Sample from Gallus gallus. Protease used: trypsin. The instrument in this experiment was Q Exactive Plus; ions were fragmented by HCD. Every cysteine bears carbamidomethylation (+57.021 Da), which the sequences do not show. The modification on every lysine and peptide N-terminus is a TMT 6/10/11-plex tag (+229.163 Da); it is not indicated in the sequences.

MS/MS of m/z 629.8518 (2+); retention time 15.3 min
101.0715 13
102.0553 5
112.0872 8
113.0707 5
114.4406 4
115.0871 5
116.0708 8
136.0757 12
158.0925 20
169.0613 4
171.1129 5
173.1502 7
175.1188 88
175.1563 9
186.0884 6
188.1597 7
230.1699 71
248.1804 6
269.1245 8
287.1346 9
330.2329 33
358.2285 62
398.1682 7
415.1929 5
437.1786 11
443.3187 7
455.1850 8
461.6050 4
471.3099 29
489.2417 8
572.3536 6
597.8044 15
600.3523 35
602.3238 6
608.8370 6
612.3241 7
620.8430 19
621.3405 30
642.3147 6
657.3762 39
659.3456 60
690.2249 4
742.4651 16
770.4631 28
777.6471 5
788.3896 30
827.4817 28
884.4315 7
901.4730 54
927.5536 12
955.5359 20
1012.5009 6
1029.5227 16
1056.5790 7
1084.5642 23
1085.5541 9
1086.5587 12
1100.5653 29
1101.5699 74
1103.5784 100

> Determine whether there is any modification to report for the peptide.
None.

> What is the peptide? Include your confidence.
QLEGLGQER (prob. 99%)

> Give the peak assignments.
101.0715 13 imm. Q
102.0553 5 imm. E
112.0872 8 imm. R-NH3
113.0707 5 ?
114.4406 4 ?
115.0871 5 ?
116.0708 8 ?
136.0757 12 ?
158.0925 20 y1-NH3
169.0613 4 ?
171.1129 5 internal GL
173.1502 7 ?
175.1188 88 y1
175.1563 9 ?
186.0884 6 internal GQ
188.1597 7 ?
230.1699 71 whole tag
248.1804 6 ?
269.1245 8 ?
287.1346 9 y2-NH3
330.2329 33 a1
358.2285 62 b1
398.1682 7 ?
415.1929 5 y3-NH3
437.1786 11 ?
443.3187 7 a2
455.1850 8 ?
461.6050 4 ?
471.3099 29 b2
489.2417 8 y4
572.3536 6 ?
597.8044 15 ?
600.3523 35 b3
602.3238 6 y5
608.8370 6 ?
612.3241 7 ?
620.8430 19 precursor-H2O^2+
621.3405 30 precursor-NH3^2+
642.3147 6 y6-NH3
657.3762 39 b4
659.3456 60 y6
690.2249 4 ?
742.4651 16 a5
770.4631 28 b5
777.6471 5 ?
788.3896 30 y7
827.4817 28 b6
884.4315 7 ?
901.4730 54 y8
927.5536 12 ?
955.5359 20 b7
1012.5009 6 ?
1029.5227 16 ?
1056.5790 7 ?
1084.5642 23 ?
1085.5541 9 ?
1086.5587 12 ?
1100.5653 29 ?
1101.5699 74 ?
1103.5784 100 ?